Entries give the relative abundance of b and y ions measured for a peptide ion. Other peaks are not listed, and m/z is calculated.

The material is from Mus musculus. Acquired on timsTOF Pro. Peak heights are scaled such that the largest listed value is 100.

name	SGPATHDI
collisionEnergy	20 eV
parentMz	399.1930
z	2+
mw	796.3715
#m/z;Height [%];label
313.151;27.7;b4
384.188;18.9;y3
485.235;35.0;y4
551.257;20.3;b6
556.273;49.3;y5
653.325;100.0;y6
666.284;25.3;b7
710.347;34.1;y7

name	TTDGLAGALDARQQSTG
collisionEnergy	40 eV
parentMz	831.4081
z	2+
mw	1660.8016
#m/z;Height [%];label
375.151;32.6;b4
392.178;14.4;y4
488.235;45.3;b5
520.236;19.9;y5
559.272;100.0;b6
616.294;27.6;b7
676.337;12.7;y6
687.331;16.6;b8
747.374;40.3;y7
800.415;23.8;b9
862.401;31.5;y8
975.485;13.8;y9
986.479;6.1;b11
1046.522;63.5;y10
1103.544;26.5;y11

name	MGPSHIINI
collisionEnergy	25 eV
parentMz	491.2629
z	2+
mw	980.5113
#m/z;Height [%];label
359.229;15.1;y3
373.154;19.9;b4
472.313;14.4;y4
510.213;26.4;b5
609.372;16.7;y5
623.297;62.7;b6
696.404;9.7;y6
736.381;100.0;b7
793.457;25.9;y7
850.424;53.0;b8
850.478;55.1;y8

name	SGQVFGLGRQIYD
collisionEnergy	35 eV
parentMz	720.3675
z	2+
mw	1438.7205
#m/z;Height [%];label
297.108;19.8;y2
372.188;42.6;b4
410.192;44.6;y3
519.256;70.3;b5
576.278;100.0;b6
689.362;61.4;b7
751.373;42.6;y6
864.457;52.5;y7
902.484;91.1;b9
921.479;97.0;y8
1030.543;9.9;b10
1068.547;19.8;y9

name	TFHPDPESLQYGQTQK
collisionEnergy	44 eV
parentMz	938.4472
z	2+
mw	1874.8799
#m/z;Height [%];label
386.182;92.5;b3
483.235;86.6;b4
561.299;100.0;y5
598.262;79.1;b5
965.505;95.5;y8

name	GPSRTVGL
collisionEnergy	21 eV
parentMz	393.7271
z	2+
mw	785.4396
#m/z;Height [%];label
398.215;35.7;b4
499.262;34.7;b5
545.341;27.1;y5
598.331;90.8;b6
632.373;100.0;y6
655.352;47.9;b7
729.425;33.2;y7

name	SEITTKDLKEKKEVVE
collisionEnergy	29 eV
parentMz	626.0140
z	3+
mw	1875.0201
#m/z;Height [%];label
330.166;12.7;b3
346.197;12.7;y3
366.219;20.7;y6++
430.740;17.8;y7++
431.214;16.0;b4
475.240;16.7;y4
494.787;16.0;y8++
508.785;35.2;b9++
532.261;19.7;b5
551.329;100.0;y9++
573.306;15.3;b10++
603.335;25.1;y5
608.843;11.5;y10++
637.354;22.1;b11++
660.356;11.7;b6
672.890;5.4;y11++
701.401;21.4;b12++
723.414;21.8;y12++
731.430;6.3;y6
765.922;11.5;b13++
773.938;89.0;y13++
775.383;28.9;b7
815.457;35.0;b14++
830.480;81.2;y14++
860.472;25.1;y7
864.991;48.1;b15++
888.467;15.5;b8
895.001;10.1;y15++
988.567;10.3;y8
1016.562;14.8;b9
1101.651;14.3;y9

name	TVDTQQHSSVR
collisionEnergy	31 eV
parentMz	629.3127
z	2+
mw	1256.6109
#m/z;Height [%];label
316.150;86.4;b3
361.219;66.7;y3
448.251;100.0;y4
585.310;74.2;y5
713.369;51.5;y6
897.406;30.3;b8
942.475;80.3;y8
1057.502;13.6;y9

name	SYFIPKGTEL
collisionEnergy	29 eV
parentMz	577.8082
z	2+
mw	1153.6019
#m/z;Height [%];label
398.171;67.1;b3
511.255;9.5;b4
547.309;10.0;y5
644.361;100.0;y6
757.445;34.1;y7
894.472;11.7;b8
904.514;49.1;y8
1023.515;12.9;b9
1067.577;11.7;y9

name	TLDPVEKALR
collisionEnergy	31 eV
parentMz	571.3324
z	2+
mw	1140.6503
#m/z;Height [%];label
330.166;55.9;b3
359.240;23.1;y3
427.219;32.3;b4
487.335;43.0;y4
526.287;5.4;b5
616.378;61.8;y5
715.446;33.3;y6
812.499;99.5;y7
854.462;36.0;b8
927.526;100.0;y8
1040.610;18.3;y9

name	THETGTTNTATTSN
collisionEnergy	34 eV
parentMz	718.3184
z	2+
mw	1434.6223
#m/z;Height [%];label
321.140;60.4;y3
368.156;40.6;b3
422.188;69.5;y4
469.204;48.7;b4
493.225;22.8;y5
526.226;14.2;b5
594.273;28.9;y6
627.273;87.3;b6
708.316;19.8;y7
728.321;20.8;b7
809.364;12.2;y8
842.364;100.0;b8
910.411;4.6;y9
943.412;36.0;b9
967.433;25.4;y10
1014.449;47.7;b10